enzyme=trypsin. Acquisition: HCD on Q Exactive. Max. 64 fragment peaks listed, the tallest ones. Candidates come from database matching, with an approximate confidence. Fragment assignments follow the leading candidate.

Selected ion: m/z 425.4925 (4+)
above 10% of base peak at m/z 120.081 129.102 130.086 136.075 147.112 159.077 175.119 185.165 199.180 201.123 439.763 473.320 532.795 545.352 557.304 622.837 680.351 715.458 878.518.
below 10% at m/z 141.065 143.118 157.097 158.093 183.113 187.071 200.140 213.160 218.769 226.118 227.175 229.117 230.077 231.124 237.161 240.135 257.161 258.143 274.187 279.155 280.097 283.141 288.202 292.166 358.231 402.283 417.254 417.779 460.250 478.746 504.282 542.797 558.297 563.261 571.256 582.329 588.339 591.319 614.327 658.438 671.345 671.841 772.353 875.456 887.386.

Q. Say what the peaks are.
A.
175.119  y1+
274.187  y2+
402.283  y3+
473.320  y4+
237.161  y4++
875.456  y8+
622.837  y12++
680.351  y13++
227.175  b2+
158.093  y1-NH3+
257.161  y2-NH3+
557.304  y10-NH3++
614.327  y12-NH3++
671.345  y13-H2O++
671.841  y13-NH3++
199.180  a2+
230.077  int DGG

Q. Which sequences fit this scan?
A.
* LLIDGGVRTGEDAKVR: 0.99
Likely co-fragmented peptide: LVGEYGLKNKR (3+), giving b2+ 213.160, y3+ 417.254, y4+ 545.352, y5+ 658.438, y6+ 715.458, y7+ 878.518